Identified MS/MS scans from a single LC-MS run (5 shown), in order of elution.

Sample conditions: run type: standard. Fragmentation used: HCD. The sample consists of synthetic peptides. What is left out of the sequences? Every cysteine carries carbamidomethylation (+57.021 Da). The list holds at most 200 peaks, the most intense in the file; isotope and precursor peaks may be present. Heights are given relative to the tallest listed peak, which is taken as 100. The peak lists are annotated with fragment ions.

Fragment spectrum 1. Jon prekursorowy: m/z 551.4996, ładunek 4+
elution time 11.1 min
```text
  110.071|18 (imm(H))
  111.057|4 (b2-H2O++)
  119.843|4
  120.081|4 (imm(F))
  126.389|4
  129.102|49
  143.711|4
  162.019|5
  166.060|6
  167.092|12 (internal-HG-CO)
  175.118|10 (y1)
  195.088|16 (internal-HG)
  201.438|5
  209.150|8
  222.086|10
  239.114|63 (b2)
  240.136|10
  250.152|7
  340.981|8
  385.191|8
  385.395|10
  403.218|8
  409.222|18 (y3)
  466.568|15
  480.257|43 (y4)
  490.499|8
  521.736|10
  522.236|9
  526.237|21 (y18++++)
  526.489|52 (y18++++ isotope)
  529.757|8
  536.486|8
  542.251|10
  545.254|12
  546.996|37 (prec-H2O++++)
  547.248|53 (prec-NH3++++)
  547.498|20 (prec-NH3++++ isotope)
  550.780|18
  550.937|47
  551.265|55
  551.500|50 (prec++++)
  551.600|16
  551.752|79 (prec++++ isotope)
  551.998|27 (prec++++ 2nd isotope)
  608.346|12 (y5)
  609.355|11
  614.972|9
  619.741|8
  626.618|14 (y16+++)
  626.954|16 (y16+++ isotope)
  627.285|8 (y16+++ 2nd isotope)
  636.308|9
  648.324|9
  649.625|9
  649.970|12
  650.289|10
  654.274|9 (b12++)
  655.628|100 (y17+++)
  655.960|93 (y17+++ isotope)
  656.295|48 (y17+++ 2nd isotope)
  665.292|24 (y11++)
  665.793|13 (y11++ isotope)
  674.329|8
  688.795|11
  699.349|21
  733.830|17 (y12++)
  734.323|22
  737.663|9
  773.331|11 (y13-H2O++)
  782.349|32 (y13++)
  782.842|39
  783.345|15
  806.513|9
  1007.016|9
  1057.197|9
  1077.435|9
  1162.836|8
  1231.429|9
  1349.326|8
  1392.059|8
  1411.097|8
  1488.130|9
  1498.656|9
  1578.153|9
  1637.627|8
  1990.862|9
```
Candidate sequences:
  THSGEKPHGCSECQKAFSR (almost certain, 99%)

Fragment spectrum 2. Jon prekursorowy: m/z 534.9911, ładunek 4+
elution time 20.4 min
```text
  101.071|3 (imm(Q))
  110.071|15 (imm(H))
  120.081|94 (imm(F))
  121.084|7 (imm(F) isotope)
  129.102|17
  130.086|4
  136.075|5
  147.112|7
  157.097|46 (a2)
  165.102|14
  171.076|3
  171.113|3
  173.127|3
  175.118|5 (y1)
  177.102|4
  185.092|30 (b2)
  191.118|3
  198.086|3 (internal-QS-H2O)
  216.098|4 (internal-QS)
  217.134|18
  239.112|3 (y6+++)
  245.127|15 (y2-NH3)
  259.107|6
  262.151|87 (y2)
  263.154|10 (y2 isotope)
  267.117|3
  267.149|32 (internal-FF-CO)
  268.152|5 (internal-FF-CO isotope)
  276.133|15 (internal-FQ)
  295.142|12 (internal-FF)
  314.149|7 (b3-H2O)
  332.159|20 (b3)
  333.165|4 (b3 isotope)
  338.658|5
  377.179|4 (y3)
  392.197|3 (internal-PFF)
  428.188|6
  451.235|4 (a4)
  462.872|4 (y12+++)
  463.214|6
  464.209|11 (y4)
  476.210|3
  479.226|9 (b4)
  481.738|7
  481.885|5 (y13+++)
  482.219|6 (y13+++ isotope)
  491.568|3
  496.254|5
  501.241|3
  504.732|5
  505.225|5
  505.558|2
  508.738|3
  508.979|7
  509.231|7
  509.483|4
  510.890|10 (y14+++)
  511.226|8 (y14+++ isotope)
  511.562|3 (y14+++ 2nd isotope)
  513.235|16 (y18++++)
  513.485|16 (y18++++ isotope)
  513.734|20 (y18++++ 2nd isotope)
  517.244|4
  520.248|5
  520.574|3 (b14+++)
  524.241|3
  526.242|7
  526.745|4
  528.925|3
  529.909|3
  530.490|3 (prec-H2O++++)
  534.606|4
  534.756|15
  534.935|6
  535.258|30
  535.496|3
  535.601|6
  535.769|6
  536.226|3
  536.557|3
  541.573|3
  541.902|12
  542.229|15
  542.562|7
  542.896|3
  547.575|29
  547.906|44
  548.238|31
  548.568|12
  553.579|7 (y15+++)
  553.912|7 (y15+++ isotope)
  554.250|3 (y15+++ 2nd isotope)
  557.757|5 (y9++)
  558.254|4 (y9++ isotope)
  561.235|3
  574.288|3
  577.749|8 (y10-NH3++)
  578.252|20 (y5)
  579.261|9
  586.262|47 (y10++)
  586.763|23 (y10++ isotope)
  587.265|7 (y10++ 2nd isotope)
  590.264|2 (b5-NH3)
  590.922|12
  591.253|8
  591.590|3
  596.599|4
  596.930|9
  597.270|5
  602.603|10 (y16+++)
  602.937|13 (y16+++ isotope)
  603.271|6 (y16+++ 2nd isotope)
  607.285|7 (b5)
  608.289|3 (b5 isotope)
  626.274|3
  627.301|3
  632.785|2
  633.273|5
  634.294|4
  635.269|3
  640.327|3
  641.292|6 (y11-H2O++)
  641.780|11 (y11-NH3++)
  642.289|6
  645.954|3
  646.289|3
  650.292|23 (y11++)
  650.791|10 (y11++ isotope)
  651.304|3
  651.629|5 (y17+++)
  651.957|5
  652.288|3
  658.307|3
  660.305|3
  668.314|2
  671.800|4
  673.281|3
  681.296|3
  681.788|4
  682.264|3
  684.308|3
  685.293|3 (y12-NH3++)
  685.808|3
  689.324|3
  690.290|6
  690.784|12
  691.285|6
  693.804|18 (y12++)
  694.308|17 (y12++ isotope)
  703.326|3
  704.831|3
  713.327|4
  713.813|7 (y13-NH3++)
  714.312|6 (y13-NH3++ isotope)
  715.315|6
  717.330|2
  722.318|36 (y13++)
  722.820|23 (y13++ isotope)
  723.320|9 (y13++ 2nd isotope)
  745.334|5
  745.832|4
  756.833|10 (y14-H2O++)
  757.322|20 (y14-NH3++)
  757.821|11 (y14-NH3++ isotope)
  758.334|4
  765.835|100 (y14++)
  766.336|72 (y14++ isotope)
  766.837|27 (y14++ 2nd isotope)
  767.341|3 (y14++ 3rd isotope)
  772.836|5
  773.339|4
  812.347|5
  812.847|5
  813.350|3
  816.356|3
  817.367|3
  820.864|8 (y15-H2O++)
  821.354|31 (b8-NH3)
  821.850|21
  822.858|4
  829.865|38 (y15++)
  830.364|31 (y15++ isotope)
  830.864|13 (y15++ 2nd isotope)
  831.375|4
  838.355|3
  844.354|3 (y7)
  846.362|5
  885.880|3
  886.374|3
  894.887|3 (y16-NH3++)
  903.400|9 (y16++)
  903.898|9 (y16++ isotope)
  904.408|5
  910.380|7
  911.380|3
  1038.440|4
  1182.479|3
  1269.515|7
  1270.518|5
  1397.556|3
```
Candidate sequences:
  SPFFQSGSQGNREHNSDSR (almost certain, 99%)

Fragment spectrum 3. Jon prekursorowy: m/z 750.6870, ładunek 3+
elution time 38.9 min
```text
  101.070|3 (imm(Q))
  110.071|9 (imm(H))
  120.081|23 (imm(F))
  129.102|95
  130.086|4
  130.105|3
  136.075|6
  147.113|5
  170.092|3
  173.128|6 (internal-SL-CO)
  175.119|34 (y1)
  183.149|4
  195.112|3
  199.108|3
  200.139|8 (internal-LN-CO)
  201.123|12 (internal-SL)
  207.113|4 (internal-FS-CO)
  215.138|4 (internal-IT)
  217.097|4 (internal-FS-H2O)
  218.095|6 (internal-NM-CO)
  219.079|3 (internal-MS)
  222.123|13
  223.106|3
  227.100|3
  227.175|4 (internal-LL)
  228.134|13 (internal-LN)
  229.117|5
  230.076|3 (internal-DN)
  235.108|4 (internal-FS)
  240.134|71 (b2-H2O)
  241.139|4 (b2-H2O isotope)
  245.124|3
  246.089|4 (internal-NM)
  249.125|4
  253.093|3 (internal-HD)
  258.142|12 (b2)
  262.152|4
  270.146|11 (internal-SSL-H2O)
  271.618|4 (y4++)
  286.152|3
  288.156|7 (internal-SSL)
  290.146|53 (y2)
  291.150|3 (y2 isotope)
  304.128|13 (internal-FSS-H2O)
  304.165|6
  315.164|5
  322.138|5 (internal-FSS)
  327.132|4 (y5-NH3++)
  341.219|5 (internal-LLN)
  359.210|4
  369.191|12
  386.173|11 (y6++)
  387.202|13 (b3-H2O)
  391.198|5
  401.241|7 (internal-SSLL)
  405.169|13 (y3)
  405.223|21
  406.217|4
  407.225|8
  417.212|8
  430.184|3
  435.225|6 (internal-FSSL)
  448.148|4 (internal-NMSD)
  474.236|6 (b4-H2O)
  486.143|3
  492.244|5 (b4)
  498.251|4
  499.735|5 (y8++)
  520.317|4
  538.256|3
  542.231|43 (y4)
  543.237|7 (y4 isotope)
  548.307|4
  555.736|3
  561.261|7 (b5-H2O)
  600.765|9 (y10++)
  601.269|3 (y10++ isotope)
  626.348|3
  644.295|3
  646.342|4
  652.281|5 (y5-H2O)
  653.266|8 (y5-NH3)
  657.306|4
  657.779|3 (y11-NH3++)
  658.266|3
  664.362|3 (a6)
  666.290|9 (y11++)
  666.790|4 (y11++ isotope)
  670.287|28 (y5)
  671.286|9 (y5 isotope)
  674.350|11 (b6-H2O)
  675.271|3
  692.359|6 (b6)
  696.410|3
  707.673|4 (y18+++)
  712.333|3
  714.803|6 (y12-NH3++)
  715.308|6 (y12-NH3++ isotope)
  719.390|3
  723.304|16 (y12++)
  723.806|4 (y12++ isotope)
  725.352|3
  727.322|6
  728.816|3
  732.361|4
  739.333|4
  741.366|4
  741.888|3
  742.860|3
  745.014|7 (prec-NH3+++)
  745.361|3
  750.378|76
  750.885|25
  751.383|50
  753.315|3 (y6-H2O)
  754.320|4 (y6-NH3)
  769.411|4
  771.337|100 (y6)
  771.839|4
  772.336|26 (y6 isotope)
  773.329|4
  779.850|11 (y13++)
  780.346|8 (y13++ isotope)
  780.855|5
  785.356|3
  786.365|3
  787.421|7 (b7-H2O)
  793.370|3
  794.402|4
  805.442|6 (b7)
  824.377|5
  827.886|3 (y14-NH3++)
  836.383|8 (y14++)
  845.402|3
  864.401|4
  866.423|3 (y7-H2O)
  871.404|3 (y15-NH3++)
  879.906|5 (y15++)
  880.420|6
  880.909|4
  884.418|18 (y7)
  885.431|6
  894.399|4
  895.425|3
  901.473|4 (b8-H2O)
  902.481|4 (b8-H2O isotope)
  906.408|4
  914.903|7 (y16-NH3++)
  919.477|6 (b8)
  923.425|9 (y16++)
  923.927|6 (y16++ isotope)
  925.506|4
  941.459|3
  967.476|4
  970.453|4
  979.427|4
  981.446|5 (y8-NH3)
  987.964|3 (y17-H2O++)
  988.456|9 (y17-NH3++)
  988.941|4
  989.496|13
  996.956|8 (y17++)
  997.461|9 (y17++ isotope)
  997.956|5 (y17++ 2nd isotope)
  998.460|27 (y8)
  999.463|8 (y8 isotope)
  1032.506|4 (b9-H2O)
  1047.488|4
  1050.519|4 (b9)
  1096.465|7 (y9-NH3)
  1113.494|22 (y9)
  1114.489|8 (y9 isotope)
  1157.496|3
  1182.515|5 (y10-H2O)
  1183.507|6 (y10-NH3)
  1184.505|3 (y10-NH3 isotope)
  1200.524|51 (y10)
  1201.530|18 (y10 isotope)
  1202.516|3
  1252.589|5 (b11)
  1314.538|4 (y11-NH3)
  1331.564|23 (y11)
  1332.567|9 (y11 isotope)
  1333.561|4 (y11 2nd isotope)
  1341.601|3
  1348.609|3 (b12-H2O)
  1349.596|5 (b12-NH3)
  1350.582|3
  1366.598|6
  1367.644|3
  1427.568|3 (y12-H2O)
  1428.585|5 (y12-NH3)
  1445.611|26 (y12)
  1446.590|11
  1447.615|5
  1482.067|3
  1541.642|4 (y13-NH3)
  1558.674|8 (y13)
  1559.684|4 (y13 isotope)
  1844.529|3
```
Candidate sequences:
  EKFSSLLNMSDNITQHDDR (almost certain, 99%)

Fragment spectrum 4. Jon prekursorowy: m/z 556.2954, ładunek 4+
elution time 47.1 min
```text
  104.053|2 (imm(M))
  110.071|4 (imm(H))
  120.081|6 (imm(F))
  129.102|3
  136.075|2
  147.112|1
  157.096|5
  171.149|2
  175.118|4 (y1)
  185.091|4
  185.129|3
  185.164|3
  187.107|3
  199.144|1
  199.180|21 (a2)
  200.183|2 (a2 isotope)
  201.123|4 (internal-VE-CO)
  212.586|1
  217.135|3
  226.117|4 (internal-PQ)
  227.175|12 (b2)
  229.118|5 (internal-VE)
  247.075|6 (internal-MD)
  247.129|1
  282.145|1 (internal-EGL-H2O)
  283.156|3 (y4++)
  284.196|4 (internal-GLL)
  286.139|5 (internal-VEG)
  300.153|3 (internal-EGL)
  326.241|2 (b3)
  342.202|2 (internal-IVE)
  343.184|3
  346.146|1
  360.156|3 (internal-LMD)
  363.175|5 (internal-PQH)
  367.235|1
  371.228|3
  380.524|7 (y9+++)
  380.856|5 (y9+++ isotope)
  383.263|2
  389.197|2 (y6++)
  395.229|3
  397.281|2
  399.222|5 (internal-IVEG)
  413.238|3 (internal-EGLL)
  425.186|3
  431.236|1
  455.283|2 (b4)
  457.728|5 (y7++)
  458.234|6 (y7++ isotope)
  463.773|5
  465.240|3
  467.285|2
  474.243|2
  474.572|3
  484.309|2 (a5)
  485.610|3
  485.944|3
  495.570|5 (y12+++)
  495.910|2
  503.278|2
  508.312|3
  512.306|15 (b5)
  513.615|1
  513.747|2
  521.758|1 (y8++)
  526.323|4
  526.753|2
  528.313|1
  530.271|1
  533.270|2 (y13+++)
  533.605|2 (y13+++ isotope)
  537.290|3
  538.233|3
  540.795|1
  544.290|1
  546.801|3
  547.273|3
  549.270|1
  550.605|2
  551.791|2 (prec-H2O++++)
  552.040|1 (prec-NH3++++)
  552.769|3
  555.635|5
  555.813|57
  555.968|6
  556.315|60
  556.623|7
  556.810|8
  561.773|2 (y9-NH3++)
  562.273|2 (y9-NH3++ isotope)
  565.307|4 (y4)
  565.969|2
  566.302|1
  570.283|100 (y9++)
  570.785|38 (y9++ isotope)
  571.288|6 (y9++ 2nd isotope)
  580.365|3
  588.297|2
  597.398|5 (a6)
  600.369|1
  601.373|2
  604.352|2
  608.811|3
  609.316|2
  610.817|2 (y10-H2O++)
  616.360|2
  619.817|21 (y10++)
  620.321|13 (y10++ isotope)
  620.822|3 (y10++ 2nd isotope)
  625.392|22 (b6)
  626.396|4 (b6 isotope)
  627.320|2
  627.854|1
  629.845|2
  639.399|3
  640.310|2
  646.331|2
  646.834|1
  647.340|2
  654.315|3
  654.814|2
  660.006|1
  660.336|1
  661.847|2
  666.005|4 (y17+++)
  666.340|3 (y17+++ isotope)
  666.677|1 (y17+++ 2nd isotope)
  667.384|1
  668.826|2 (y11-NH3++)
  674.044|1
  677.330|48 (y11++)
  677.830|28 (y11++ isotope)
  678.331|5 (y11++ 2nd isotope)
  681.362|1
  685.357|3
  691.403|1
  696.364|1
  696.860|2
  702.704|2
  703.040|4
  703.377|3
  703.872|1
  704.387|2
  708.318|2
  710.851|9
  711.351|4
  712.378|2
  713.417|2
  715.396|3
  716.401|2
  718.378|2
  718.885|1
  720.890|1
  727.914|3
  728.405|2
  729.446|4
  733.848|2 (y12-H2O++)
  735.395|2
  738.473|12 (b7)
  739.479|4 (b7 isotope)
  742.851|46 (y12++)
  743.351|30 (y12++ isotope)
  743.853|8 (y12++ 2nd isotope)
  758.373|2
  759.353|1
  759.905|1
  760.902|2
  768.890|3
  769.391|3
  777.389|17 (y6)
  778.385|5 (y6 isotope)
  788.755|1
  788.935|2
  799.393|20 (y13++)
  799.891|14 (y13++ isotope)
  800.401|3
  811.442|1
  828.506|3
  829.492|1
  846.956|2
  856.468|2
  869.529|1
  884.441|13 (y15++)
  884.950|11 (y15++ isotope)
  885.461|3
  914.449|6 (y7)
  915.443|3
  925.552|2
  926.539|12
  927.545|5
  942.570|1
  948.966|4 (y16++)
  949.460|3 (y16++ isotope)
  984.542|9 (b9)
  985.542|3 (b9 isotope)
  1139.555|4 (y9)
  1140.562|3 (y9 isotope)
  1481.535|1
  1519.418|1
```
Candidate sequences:
  LIVEGLLMDVPQHPDFKDR (almost certain, 99%)

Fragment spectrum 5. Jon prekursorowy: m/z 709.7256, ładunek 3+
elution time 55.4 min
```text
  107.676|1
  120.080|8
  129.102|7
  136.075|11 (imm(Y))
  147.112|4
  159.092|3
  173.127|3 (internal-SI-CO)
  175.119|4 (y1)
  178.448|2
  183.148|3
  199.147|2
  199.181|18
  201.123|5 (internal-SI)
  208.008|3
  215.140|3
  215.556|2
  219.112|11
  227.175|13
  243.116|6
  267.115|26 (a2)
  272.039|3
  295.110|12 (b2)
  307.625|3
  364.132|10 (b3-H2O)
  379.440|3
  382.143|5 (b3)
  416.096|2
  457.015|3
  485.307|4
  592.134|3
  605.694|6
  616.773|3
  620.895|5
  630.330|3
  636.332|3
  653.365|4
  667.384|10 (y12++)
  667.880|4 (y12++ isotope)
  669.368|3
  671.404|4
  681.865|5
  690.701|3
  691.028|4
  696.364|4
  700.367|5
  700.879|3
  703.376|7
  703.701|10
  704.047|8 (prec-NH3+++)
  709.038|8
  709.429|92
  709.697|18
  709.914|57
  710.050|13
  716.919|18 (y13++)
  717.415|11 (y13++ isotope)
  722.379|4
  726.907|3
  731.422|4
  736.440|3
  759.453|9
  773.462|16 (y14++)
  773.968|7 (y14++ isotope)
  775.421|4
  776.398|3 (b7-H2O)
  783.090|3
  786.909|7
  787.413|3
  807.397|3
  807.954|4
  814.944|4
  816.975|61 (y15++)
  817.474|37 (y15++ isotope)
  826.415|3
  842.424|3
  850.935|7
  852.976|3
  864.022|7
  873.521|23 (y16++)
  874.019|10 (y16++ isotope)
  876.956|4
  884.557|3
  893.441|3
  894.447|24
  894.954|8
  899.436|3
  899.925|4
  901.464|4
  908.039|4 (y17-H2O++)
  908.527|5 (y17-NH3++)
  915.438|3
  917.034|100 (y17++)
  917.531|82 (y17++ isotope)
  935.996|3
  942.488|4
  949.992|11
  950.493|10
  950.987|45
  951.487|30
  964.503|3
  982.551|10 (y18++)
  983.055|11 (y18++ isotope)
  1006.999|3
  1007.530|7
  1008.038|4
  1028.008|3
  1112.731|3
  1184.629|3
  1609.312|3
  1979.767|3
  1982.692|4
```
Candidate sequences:
  YMSISLVTAIAVDRYVAVR (highly likely, 90%)